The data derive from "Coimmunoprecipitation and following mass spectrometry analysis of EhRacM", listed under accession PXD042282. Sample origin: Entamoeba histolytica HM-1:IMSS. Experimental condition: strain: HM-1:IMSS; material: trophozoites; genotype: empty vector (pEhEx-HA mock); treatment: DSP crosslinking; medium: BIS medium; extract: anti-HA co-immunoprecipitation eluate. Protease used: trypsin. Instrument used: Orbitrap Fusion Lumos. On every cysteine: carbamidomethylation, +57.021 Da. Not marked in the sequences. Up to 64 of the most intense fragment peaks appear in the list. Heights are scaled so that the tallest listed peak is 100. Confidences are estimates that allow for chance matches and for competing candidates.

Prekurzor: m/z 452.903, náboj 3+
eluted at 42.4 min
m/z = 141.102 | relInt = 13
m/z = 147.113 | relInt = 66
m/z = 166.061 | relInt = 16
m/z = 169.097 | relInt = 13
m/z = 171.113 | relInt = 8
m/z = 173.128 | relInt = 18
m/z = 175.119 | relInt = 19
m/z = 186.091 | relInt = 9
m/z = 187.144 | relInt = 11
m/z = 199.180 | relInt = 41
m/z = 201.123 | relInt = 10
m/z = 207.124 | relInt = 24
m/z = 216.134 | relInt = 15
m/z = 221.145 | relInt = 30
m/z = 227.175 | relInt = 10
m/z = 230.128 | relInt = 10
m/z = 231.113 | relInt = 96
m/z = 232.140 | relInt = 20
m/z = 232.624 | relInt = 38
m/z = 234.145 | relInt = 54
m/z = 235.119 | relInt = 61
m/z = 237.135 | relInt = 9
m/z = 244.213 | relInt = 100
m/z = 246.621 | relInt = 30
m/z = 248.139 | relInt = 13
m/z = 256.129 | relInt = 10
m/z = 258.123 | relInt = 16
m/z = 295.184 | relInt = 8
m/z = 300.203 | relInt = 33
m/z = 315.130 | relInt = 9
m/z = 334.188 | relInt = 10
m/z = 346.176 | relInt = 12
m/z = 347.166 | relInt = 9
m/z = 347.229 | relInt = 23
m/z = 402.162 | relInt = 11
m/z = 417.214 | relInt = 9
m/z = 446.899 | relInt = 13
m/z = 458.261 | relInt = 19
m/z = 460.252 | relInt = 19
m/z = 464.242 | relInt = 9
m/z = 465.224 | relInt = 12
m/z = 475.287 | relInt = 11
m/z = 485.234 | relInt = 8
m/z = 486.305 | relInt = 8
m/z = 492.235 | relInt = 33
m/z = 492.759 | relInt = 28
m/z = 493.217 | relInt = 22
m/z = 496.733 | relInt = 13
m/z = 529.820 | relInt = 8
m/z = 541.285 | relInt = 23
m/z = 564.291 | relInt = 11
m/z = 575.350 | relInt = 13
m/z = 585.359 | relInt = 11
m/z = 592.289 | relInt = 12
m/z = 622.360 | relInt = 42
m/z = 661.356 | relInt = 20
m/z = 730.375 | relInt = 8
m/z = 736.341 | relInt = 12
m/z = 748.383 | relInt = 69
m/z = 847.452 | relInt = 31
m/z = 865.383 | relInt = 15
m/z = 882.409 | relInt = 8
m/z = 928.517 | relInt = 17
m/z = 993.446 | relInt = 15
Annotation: 147.113: y1+ | 234.145: y2+ | 347.229: y3+ | 475.287: y4+ | 661.356: y6+ | 748.383: y7+ | 847.452: y8+ | 492.759: y9++ | 541.285: y10++ | 882.409: b8+ | 216.134: y2-H2O+ | 458.261: y4-NH3+ | 730.375: y7-H2O+ | 258.123: b2-H2O+ | 492.235: b4-H2O+ | 493.217: b4-NH3+ | 246.621: b4-H2O++ | 592.289: b5-NH3+ | 736.341: b7-NH3+ | 865.383: b8-NH3+ | 993.446: b9-NH3+ | 496.733: b9-H2O++ | 248.139: a2+ | 446.899: prec-H2O+++ | 173.128: int(LS-CO) | 201.123: int(LS) | 207.124: int(PH-CO) | 235.119: int(PH) | 237.135: int(HV) | 315.130: int(GEQ) | 334.188: int(PHV) | 402.162: int(SGEQ)
First choice: QFPHVSGEQLSK - 0.99
PTMs: none
Chemical formula: C60H93N17O19
Backbone bonds with an ion: 9 of 11
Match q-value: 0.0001
From protein: Alpha-1,4 glucan phosphorylase (EHI_138380, C4M3I0)